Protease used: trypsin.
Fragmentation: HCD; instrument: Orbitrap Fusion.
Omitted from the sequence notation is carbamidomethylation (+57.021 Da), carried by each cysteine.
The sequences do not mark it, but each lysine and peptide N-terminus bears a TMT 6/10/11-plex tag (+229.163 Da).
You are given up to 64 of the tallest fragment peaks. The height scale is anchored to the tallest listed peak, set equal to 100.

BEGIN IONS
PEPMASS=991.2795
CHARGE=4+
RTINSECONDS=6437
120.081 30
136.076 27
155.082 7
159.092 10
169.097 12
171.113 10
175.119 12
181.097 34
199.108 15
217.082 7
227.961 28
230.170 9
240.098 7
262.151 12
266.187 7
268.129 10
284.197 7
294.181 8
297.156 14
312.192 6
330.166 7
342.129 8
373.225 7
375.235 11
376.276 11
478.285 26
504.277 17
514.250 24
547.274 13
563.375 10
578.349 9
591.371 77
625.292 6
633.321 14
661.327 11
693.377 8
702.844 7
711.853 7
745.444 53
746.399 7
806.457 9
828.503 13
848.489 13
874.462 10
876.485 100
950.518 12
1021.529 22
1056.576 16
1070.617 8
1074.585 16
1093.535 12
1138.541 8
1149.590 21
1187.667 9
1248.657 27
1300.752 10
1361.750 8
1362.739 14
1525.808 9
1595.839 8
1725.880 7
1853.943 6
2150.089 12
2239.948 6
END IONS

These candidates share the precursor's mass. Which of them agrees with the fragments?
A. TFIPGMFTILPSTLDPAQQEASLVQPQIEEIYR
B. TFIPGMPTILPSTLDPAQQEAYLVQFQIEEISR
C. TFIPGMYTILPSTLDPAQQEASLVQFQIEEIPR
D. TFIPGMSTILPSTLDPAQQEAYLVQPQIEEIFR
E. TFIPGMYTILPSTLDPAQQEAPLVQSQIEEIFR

Option B. Series b and y, matched ions: 5 for A, 19 for B, 5 for C, 5 for D and 9 for E.

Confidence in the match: very high, 99%
Fragment matches:
m/z 120.081: Imm-F
m/z 136.076: Imm-Y
m/z 155.082: PG internal
m/z 169.097: PA internal
m/z 171.113: PT-CO internal
m/z 175.119: y1
m/z 181.097: PT-H2O internal
m/z 199.108: PT internal
m/z 230.170: cleaved tag
m/z 262.151: y2
m/z 294.181: PTI-H2O internal
m/z 297.156: PAQ internal
m/z 312.192: PTI internal
m/z 330.166: TLD internal
m/z 375.235: y3
m/z 478.285: b2
m/z 504.277: y4
m/z 514.250: PSTLD internal
m/z 563.375: a3
m/z 591.371: b3
m/z 625.292: PAQQEA internal
m/z 633.321: y5
m/z 745.444: b5
m/z 746.399: y6
m/z 848.489: a6
m/z 874.462: y7
m/z 876.485: b6
m/z 1021.529: y8
m/z 1056.576: b8-H2O
m/z 1074.585: b8
m/z 1149.590: y9
m/z 1187.667: b9
m/z 1248.657: y10
m/z 1300.752: b10
m/z 1361.750: y11
m/z 1595.839: y13